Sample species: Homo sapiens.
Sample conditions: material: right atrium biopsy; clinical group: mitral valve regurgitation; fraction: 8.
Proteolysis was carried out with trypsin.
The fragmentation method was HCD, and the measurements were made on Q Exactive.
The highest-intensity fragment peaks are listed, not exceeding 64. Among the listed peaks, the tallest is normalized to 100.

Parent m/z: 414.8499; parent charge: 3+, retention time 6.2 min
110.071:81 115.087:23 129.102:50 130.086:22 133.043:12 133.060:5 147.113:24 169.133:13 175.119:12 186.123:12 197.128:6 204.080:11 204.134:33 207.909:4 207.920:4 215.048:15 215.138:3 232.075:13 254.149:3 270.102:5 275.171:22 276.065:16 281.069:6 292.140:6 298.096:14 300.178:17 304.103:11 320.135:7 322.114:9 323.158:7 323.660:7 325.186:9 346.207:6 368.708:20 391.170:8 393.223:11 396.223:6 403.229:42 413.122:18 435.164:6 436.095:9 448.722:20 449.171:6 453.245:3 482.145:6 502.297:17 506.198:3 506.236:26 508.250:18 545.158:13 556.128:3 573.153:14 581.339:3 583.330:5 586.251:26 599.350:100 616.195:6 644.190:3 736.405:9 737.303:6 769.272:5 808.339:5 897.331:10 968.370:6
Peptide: AC[+57.0215]DC[+57.0215]HPVGAAGK (confident, 99%)
Mods: carbamidomethylation on C2 and carbamidomethylation on C4; Formula: C49H79N17O17S2; Matched intensity: 78%; Bond coverage: 11 of 11; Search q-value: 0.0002; Neutral mass: 1241.528 Da
Labelled peaks: {"110.07": "immonium H", "129.10": "y1-H2O", "130.09": "y1-NH3", "133.04": "immonium C(cam)", "147.11": "y1", "169.13": "int(PV-CO)", "186.12": "y2-H2O", "197.13": "int(PV)", "204.08": "a2", "204.13": "y2", "232.08": "b2", "254.15": "int(PVG)", "270.10": "int(C[+57.0215]H-CO)", "275.17": "y3", "276.07": "int(C[+57.0215]D)", "298.10": "int(C[+57.0215]H)", "300.18": "y7^2+", "325.19": "int(PVGA)", "346.21": "y4", "368.71": "y8^2+", "391.17": "y11^3+", "396.22": "int(PVGAA)", "403.23": "y5", "413.12": "int(DC[+57.0215]H)", "436.10": "int(C[+57.0215]DC[+57.0215])", "448.72": "y9^2+", "449.17": "b8^2+", "453.25": "int(PVGAAG)", "502.30": "y6", "506.24": "y10^2+", "573.15": "int(C[+57.0215]DC[+57.0215]H)", "586.25": "y11^2+", "599.35": "y7", "616.20": "a5", "644.19": "b5", "736.41": "y8", "897.33": "b8", "968.37": "b9"}